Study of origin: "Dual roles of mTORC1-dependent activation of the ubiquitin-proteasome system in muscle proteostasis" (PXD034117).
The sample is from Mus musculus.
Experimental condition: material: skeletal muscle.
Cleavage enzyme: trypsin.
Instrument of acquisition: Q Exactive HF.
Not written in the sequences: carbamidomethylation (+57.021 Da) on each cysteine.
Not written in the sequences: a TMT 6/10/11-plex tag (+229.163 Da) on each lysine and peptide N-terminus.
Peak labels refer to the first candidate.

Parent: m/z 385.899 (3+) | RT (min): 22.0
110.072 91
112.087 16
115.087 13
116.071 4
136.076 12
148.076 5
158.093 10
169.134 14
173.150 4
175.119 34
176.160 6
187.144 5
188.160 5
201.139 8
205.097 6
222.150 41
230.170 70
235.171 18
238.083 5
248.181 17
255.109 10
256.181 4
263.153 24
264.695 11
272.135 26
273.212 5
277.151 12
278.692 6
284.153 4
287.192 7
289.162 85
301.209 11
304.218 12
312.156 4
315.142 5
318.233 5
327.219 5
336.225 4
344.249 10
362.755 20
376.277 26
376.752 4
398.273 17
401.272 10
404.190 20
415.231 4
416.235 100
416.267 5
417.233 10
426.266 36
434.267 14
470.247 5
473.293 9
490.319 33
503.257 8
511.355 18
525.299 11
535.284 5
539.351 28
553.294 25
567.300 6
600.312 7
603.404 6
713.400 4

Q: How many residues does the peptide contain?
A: Its length is 8 residues.

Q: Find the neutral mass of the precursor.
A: The neutral mass is 1154.675 Da, from (m/z − 1.00728) × 3.

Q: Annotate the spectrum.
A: 175.119 [y1]; 289.162 [y2]; 404.190 [y3]; 503.257 [y4]; 600.312 [y5]; 713.400 [y6]; 287.192 [b1]; 222.150 [b2²⁺]; 278.692 [b3²⁺]; 327.219 [b4²⁺]; 376.752 [b5²⁺]; 434.267 [b6²⁺]; 158.093 [y1-NH3]; 272.135 [y2-NH3]; 426.266 [b2-NH3]; 539.351 [b3-NH3]; 312.156 [int PVN[Deamidated]]; 112.087 [Imm-R-NH3]; 230.170 [whole tag]

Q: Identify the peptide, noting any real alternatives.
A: GRIPVN[Deamidated]NR
ID confidence: 0.99

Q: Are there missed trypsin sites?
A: No cut occurred after R2, so the count is 1.

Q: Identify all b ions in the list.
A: b1, b2, b3, b4, b5 and b6.

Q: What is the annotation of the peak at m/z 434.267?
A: m/z 434.267 = b6²⁺; the first 6 residues (GRIPVN), charge 2+.

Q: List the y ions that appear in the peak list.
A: y1, y2, y3, y4, y5 and y6.